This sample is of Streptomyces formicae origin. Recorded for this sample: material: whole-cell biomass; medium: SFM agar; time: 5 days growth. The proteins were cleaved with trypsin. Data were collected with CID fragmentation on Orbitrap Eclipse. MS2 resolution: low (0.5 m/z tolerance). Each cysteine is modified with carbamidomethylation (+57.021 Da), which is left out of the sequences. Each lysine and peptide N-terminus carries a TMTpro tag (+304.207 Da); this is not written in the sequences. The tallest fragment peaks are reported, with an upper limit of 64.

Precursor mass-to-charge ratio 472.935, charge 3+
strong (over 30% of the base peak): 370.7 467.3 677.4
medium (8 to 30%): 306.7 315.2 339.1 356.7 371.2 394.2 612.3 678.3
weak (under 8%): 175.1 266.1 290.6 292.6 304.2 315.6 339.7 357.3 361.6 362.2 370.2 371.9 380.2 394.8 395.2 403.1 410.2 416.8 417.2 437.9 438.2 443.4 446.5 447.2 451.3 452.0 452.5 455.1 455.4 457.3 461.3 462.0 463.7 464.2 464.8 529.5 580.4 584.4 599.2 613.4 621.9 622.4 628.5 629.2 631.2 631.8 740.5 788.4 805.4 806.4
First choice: GLHQPYLER
Conf.: 99%
Elemental formula: C58[13C]7H102N16[15N]2O17
Explained intensity: 77%
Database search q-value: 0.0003
Species: Streptomyces formicae
Neutral mass: 1415.783 Da
Stretches of unproven order: none
Fragment annotation: 370.7 is b(4)^2 | 677.4 is y(5) | 467.3 is p-18^3 | 612.3 is b(3) | 678.3 is y(5) 13C | 394.2 is y(6)-18^2 | 306.7 is b(3)^2 | 315.2 is y(7)^3 | 339.1 is y(5)^2 | 613.4 is b(3) 13C | 580.4 is y(4) | 621.9 is b(8)^2 | 805.4 is y(6) | 740.5 is b(4) | 362.2 is b(1) | 304.2 is y(2) | 417.2 is y(3) | 175.1 is y(1) | 806.4 is y(6) 13C